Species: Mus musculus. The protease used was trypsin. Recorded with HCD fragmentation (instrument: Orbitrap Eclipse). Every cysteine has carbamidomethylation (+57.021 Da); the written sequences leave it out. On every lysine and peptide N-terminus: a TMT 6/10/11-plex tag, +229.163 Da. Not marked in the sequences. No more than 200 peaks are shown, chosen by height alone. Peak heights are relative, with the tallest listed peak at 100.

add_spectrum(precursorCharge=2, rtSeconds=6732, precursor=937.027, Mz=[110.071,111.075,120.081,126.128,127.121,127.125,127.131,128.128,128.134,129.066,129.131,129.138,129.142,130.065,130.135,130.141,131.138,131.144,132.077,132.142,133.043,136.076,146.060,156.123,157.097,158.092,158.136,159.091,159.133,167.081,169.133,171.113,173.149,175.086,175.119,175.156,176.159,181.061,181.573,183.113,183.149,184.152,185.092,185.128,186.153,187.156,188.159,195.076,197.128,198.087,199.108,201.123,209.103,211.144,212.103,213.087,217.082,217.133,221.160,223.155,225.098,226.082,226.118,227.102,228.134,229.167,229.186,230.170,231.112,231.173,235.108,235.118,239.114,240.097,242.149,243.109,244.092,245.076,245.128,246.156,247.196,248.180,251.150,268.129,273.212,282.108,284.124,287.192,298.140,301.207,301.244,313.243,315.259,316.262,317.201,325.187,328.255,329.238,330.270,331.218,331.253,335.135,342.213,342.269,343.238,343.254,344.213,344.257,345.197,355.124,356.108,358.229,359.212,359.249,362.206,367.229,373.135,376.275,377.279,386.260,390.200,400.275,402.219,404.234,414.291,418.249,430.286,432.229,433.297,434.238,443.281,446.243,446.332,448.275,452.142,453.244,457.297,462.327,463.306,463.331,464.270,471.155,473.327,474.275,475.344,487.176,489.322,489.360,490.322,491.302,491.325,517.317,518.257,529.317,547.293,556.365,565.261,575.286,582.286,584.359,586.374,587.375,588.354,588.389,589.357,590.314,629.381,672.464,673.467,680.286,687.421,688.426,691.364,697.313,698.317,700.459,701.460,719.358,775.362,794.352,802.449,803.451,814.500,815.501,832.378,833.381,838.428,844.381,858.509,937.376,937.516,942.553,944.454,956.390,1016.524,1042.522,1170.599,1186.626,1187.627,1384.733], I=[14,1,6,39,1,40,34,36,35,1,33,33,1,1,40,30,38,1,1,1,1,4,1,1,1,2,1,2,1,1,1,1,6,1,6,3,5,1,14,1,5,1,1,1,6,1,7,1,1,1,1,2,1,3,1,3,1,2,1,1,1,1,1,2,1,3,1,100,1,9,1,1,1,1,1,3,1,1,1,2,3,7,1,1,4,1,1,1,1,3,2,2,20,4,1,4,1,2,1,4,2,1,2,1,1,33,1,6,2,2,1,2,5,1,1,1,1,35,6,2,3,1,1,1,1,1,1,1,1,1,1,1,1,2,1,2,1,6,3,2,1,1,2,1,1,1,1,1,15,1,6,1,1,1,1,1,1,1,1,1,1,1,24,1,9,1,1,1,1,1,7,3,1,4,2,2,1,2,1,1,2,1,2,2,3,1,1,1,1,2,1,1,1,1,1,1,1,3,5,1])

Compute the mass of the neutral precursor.
The calculation (m/z − 1.00728) × 2 returns 1872.039 Da.

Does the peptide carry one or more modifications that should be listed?
No modification to report.

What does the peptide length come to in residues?
Number of residues: 12.

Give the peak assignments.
[(376.275, "y1 +K"), (491.302, "y2 +D"), (588.354, "y3 +P"), (687.421, "y4 +V"), (802.449, "y5 +D"), (343.254, "b1 +L"), (490.322, "b2 +F"), (587.375, "b3 +P"), (700.459, "b4 +L"), (814.500, "b5 +N"), (942.553, "b6 +Q"), (1186.626, "b8 +ED"), (359.249, "y1-NH3"), (474.275, "y2-NH3"), (1042.522, "y7-NH3"), (315.259, "a1"), (462.327, "a2"), (672.464, "a4"), (325.187, "int PLN"), (355.124, "int QED-H2O"), (373.135, "int QED"), (453.244, "int PLNQ"), (487.176, "int NQED"), (582.286, "int PLNQE"), (697.313, "int PLNQED"), (120.081, "immonium F"), (230.170, "intact tag"), (126.128, "tag reporter"), (127.121, "tag reporter"), (127.125, "tag reporter"), (127.131, "tag reporter"), (128.128, "tag reporter"), (128.134, "tag reporter"), (129.131, "tag reporter"), (129.138, "tag reporter"), (129.142, "tag reporter"), (130.135, "tag reporter"), (130.141, "tag reporter"), (131.138, "tag reporter"), (131.144, "tag reporter"), (132.142, "tag reporter 13C"), (231.173, "intact tag 13C"), (316.262, "a1 13C"), (344.257, "b1 13C"), (377.279, "y1 13C"), (463.331, "a2 13C"), (491.325, "b2 13C"), (589.357, "y3 13C"), (688.426, "y4 13C"), (698.317, "int PLNQED 13C"), (701.460, "b4 13C"), (803.451, "y5 13C"), (815.501, "b5 13C")]

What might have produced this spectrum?
* LFPLNQEDVPDK | high, 99%